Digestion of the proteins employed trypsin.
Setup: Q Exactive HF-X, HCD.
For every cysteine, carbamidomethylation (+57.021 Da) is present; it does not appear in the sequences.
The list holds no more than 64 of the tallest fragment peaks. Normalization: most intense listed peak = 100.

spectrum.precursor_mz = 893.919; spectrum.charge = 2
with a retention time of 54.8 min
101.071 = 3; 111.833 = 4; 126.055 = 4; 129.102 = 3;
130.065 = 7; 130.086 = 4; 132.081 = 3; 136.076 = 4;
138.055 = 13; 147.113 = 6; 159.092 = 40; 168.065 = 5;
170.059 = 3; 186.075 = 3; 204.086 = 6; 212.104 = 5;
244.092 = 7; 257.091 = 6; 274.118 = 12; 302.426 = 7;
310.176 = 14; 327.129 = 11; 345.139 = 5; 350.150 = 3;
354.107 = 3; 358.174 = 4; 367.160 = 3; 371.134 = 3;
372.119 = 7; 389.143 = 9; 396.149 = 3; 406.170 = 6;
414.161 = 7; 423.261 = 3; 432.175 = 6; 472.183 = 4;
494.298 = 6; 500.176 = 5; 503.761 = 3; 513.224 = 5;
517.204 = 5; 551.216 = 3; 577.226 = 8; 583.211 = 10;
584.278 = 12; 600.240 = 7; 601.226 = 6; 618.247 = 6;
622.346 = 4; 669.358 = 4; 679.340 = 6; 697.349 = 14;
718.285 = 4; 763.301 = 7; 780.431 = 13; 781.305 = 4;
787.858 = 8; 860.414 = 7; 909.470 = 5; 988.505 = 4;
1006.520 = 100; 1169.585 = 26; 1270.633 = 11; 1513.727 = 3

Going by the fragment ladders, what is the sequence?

Since the precursor at m/z 893.919 has charge 2+, its neutral mass is 1785.823 Da.

Start at 19.018 (water plus a proton) and follow the y series from the C-terminus:
y1 147.113: +128.095 = K
y2 310.176: +163.063 = Y
y3 423.261: +113.085 = L/I
y4 494.298: +71.037 = A
y(n) 780.431: +286.133 = a stretch that the mass alone does not identify
y(n) 909.470: +129.039 = E
y(n) 1006.520: +97.050 = P
y(n) 1169.585: +163.065 = Y
y(n) 1270.633: +101.048 = T
y(n) 1513.727: +243.094 = a gap (could be D + Q, or E + N, or G + W, in either order)
Last y -> MH+ (whole peptide): 273.10 = a gap (could be C(+57.02) + L/I, or S + W, in either order)

From the N-terminus, the b series, with one proton (1.007) as its origin:
b2 274.118: +273.111 = a gap (could be C(+57.02) + L/I, or S + W, in either order)
b3 389.143: +115.025 = D
b4 517.204: +128.061 = Q
b5 618.247: +101.043 = T
b6 781.305: +163.058 = Y

The steps fix [273.111]DQTYPE[286.133]ALYK, where a mass stands for residues that they leave open. Mass does not tell L from I, so L stands for either.

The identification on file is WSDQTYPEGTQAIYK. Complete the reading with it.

WS weighs 273.111, for the gap of 273.111.
GTQ weighs 286.128, for the gap of 286.133.
Calculated mass 1785.821 Da; observed 1785.823 Da.

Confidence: high
Ions assigned:
mz,ion
101.07,imm(Q)
129.10,y1-H2O
130.09,y1-NH3
136.08,imm(Y)
147.11,y1
159.09,imm(W)
244.09,internal-DQ
274.12,b2
310.18,y2
327.13,internal-DQT-H2O
345.14,internal-DQT
358.17,internal-GTQA
371.13,b3-H2O
389.14,b3
423.26,y3
432.18,internal-SDQT
494.30,y4
500.18,b4-NH3
503.76,y9(2+)
517.20,b4
600.24,b5-H2O
601.23,b5-NH3
618.25,b5
763.30,b6-H2O
780.43,y7
781.31,b6
909.47,y8
988.51,y9-H2O
1006.52,y9
1169.59,y10
1270.63,y11
1513.73,y13